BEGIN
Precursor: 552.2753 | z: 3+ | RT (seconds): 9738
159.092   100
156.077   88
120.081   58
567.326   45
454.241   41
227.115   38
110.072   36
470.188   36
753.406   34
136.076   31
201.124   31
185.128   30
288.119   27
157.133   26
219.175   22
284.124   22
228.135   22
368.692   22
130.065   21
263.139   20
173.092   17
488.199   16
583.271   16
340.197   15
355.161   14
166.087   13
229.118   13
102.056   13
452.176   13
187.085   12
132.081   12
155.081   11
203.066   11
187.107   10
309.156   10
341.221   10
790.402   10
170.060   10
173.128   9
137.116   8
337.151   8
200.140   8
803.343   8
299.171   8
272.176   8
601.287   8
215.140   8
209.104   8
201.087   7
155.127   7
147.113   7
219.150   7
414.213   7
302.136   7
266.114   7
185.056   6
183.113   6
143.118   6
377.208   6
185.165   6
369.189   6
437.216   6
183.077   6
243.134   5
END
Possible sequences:
#1 EATADISDVWLNLAH | confident, 99%
Modified residues: none
Explained intensity: 71%
Protein match: RNA polymerase-associated protein CTR9 homolog (CTR9, Q6PD62)
Location: 675-689
Protein's organism: Homo sapiens
Precursor neutral mass: 1653.804 Da
Residues the ladder does not order: E1-A2, A4-D5, S7-D8
Assignments:
| m/z | ion |
|---|---|
| 102.056 | a1 |
| 110.072 | H immonium |
| 156.077 | y1 |
| 157.133 | int LA-CO |
| 159.092 | W immonium |
| 173.092 | a2 |
| 173.128 | int IS-CO |
| 183.077 | b2-H2O |
| 183.113 | int IS-H2O |
| 185.056 | int SD-H2O |
| 185.128 | int LA |
| 200.140 | int LN-CO |
| 201.087 | b2 |
| 201.124 | int IS |
| 203.066 | int SD |
| 209.104 | y2-H2O |
| 227.115 | y2 |
| 228.135 | int LN |
| 229.118 | int DI |
| 284.124 | b3-H2O |
| 288.119 | int TAD |
| 299.171 | int NLA |
| 302.136 | b3 |
| 340.197 | y3 |
| 341.221 | int LNL |
| 355.161 | b4-H2O |
| 368.692 | y6-NH3^2 |
| 377.208 | y6^2 |
| 414.213 | int WLN |
| 437.216 | y4-NH3 |
| 454.241 | y4 |
| 470.188 | b5-H2O |
| 488.199 | b5 |
| 567.326 | y5 |
| 583.271 | b6-H2O |
| 601.287 | b6 |
| 753.406 | y6 |
| 803.343 | b8 |

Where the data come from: The sample under study is from Homo sapiens. Sample conditions: material: formalin-fixed paraffin-embedded tumor tissue; clinical group: diffuse large B-cell lymphoma; mixed: patient tumor and super-SILAC cell line standard; extract: tryptic peptides, strong anion exchange fractionation. Precursors were fragmented using HCD.